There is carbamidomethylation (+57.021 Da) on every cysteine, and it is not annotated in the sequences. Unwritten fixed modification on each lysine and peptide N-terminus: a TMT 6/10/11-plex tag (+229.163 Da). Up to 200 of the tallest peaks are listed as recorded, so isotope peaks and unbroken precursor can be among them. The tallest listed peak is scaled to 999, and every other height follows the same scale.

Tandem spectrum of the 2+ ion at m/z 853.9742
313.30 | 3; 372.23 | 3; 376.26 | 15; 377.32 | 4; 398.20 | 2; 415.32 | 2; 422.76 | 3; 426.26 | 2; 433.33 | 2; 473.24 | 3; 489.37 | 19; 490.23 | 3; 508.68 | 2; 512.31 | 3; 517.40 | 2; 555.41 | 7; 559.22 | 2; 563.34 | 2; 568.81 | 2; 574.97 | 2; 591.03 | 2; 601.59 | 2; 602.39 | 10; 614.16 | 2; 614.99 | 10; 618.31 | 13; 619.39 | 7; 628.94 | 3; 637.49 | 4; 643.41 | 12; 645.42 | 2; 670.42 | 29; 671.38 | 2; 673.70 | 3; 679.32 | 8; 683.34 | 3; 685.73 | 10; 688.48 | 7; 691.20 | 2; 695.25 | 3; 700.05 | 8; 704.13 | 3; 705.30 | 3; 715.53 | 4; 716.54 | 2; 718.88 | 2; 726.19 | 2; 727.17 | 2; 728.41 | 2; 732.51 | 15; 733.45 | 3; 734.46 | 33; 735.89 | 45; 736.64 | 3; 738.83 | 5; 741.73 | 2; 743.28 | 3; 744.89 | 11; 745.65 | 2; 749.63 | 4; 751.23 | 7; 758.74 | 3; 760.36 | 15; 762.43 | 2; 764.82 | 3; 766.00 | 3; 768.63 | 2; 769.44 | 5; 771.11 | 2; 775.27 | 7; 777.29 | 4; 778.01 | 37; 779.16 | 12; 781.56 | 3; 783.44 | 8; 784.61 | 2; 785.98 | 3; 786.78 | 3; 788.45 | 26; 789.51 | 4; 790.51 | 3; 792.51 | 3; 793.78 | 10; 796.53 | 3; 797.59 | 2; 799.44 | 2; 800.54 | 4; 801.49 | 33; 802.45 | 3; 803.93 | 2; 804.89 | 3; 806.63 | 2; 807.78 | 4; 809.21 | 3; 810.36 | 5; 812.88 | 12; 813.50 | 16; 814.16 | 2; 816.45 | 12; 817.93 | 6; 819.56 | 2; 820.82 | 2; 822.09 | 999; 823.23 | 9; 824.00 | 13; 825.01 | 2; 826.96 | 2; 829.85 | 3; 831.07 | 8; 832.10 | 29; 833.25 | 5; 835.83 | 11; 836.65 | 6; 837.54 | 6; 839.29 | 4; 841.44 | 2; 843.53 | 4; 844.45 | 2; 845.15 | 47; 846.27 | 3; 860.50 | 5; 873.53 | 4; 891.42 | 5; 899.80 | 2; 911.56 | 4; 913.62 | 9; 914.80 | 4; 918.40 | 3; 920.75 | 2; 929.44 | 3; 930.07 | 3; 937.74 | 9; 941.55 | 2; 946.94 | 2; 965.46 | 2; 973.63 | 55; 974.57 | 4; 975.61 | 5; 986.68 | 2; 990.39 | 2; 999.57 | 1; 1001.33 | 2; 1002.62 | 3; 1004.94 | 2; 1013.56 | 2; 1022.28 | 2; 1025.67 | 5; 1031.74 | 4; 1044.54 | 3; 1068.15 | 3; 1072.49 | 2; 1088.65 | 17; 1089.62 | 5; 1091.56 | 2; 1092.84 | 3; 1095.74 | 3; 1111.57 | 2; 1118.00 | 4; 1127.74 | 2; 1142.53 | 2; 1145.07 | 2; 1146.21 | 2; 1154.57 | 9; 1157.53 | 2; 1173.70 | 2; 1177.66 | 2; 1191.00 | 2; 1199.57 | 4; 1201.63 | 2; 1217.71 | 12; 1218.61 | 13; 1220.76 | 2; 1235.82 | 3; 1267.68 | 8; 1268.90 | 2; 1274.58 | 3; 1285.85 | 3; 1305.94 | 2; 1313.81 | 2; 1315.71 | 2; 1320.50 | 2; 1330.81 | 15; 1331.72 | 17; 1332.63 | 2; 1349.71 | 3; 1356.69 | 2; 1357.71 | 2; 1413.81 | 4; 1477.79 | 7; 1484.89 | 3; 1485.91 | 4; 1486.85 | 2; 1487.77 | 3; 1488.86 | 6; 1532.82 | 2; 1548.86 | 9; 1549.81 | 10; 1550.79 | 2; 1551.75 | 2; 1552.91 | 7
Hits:
1. M[+15.9949]IEDLQNELK (prob. 90%)
Modified residues: oxidation on M1; Formula: C68[13C]8H129N15[15N]2O24S; Theoretical neutral mass: 1705.9326 Da; Precursor mass error: +0.7 ppm; Bonds covered: 1 of 9; From protein: Structural maintenance of chromosomes protein 5 (SMC5, Q8IY18); Observed mass: 1705.934 Da; Stretches of unproven order: M1-D4, L5-K10
Ions assigned: 734.46 = b4, 845.15 = precursor-H2O++, 973.63 = y6, 974.57 = y6 iso1

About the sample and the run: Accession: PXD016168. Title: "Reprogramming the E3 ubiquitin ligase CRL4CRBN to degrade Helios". The biological source of the sample is Homo sapiens. The study develops small-molecule molecular glues that reprogram the CRL4-CRBN E3 ligase to degrade the Treg transcription factor Helios. Global proteomics in Jurkat cells treated with DMSO (triplicate) or 1 µM of compound ALV1 or ALV2 for 4 hours assesses degradation selectivity, with all conditions multiplexed in one TMT 11-plex pool analysed as 24 fractions. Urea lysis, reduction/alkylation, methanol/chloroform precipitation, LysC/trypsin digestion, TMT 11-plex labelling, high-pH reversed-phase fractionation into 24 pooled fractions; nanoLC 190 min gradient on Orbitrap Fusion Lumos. Sample details: run type: fraction series; strain: Jurkat; material: cells; health: T-cell acute lymphoblastic leukemia cell line; time: 4 hours; tmt channels: vehicle (DMSO) x3, ALV1 1 µM, ALV2 1 µM; fraction: 14. Proteolysis: trypsin. Fragmentation: CID; instrument: Orbitrap Fusion Lumos. Fragment tolerance: 0.5 m/z.